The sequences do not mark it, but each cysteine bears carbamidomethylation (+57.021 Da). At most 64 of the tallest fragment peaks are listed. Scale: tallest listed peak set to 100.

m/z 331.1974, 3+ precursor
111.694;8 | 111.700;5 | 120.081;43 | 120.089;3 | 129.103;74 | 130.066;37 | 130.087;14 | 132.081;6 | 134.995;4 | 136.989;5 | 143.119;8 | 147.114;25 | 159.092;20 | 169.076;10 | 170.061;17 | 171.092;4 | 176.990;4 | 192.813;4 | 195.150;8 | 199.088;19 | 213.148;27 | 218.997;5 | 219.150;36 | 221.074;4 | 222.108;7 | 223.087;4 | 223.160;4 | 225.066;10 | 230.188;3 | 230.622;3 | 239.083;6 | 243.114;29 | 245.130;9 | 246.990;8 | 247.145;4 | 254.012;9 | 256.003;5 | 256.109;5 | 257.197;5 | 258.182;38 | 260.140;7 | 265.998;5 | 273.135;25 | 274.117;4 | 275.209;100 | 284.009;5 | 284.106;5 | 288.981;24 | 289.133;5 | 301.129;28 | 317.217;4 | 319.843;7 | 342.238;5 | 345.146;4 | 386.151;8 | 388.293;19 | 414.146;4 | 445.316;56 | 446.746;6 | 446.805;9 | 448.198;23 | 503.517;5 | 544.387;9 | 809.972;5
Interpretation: NWFVGLKK
Probability correct: 99%
PTMs: none | Formula: C49H74N12O10 | Theoretical neutral mass: 990.5651 Da | Precursor mass error: +5.3 ppm | Explained intensity: 58% | Backbone bonds with an ion: 6 of 7 | Protein match: Fibroblast growth factor 1 (FGF1, P05230) | Protein positions: 121-128 | Observed mass: 990.570 Da
Matched peaks: 275.209 -> y2, 129.103 -> y1-H2O, 445.316 -> y4, 120.081 -> F immonium, 258.182 -> y2-NH3, 219.150 -> internal FV-CO, 301.129 -> b2, 147.114 -> y1, 273.135 -> a2, 448.198 -> b3, 159.092 -> W immonium, 388.293 -> y3, 130.087 -> y1-NH3, 544.387 -> y5, 284.106 -> b2-NH3, 257.197 -> y2-H2O, 247.145 -> internal FV, 223.160 -> y4++

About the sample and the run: Sample from Homo sapiens. Peptides were produced with trypsin as the protease. Fragment ions were generated by HCD.